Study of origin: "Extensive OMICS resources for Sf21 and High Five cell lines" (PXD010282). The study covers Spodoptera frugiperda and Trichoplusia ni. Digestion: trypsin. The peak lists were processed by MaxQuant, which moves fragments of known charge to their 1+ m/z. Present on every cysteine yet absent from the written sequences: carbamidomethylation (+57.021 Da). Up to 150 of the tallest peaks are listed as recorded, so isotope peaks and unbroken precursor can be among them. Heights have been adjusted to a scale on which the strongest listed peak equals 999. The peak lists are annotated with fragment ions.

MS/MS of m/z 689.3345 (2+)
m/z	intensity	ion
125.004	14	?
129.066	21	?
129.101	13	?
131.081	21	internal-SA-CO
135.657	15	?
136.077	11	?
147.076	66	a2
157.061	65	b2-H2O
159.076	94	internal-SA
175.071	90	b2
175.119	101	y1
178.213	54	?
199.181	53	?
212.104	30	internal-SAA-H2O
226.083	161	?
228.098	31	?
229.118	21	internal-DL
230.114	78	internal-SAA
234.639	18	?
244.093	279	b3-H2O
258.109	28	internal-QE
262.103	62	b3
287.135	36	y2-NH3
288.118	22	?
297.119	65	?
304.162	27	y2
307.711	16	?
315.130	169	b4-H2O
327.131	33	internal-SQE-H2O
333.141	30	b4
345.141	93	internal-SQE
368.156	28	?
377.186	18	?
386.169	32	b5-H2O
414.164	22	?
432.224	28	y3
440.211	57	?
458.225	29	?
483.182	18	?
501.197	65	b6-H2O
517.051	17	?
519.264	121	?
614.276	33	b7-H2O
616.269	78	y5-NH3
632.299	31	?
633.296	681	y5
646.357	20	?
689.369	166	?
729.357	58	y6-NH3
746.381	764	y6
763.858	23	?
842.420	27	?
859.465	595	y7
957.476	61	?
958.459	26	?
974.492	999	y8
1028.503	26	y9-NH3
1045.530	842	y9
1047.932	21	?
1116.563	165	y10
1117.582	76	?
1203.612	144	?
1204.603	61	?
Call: SSSAADLLNSQER (very strong)
Elemental formula: C54H92N18O24
Monoisotopic mass: 1376.6532 Da
Explained intensity: 80%
Residues whose order the peaks leave open: N9-S10